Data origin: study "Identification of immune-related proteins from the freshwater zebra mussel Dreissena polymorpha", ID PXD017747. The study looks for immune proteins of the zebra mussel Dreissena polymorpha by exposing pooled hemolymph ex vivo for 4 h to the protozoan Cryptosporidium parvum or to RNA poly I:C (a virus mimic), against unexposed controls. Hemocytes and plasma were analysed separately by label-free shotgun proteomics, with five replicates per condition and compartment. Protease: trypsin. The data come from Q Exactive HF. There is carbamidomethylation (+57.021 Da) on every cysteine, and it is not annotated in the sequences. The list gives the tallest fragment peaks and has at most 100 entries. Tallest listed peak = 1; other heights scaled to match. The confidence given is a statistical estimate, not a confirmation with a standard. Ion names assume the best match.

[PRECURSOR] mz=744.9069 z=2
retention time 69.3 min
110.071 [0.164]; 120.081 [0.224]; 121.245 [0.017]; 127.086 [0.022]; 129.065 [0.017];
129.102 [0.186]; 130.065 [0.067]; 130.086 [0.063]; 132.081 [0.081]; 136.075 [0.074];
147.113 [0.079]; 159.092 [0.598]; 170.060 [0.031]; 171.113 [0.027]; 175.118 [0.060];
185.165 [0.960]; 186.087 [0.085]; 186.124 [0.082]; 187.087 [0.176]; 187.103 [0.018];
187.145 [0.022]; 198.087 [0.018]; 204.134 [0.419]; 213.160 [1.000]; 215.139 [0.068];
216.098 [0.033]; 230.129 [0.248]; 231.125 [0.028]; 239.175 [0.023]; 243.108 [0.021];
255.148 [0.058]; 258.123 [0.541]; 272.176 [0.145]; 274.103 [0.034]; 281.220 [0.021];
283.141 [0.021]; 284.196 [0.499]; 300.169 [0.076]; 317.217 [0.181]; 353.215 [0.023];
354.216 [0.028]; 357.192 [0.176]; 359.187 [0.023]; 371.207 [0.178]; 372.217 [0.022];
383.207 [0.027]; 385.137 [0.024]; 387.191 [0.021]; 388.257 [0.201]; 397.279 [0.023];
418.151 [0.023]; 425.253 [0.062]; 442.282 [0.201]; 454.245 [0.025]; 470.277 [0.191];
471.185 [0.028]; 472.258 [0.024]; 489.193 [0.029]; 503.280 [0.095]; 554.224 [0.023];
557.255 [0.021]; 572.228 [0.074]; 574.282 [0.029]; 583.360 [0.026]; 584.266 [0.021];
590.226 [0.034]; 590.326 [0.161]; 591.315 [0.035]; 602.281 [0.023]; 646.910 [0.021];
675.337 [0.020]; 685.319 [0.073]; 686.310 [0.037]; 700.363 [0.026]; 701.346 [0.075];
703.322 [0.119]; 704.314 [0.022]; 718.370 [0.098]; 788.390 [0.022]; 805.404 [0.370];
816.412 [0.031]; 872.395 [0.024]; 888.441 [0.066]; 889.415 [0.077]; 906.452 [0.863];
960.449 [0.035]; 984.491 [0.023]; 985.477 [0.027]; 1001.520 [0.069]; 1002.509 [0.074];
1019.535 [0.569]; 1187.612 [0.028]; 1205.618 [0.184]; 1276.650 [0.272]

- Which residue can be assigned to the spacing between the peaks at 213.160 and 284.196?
  A gap of 71.036 fits alanine (A), residue mass 71.037.

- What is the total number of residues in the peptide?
  Residue count: 14.

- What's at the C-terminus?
  The residue is lysine (K).

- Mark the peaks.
  y1 at 147.113, y2 at 204.134, y3 at 317.217, y4 at 388.257, y5 at 503.280, y7 at 718.370, y8 at 805.404, y9 at 906.452, y10 at 1019.535, y11 at 1205.618, y12 at 1276.650, b2 at 213.160, b3 at 284.196, b4 at 470.277, b5 at 583.360, y1-H2O at 129.102, y1-NH3 at 130.086, y2-H2O at 186.124, y7-H2O at 700.363, y7-NH3 at 701.346, y9-H2O at 888.441, y10-H2O at 1001.520, y10-NH3 at 1002.509, y11-H2O at 1187.612, a2 at 185.165, a4 at 442.282, int(VA) at 171.113, int(LT-CO) at 187.145, int(SQ-H2O) at 198.087, int(LT) at 215.139, int(SQ) at 216.098, int(AW-CO) at 230.129, int(AW) at 258.123, int(WL-CO) at 272.176, int(SDA) at 274.103, int(WL) at 300.169, int(VAW) at 357.192, int(AWL) at 371.207, int(AWLT) at 472.258, Imm-W at 159.092

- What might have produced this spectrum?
  IVAWLTSQSDAIGK
Confidence in the match: very high
Next best: nothing close

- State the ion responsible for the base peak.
  The identity of the m/z 213.160 peak is b2: the first 2 residues (IV), charge 1+.

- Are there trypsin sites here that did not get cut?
  Zero missed sites.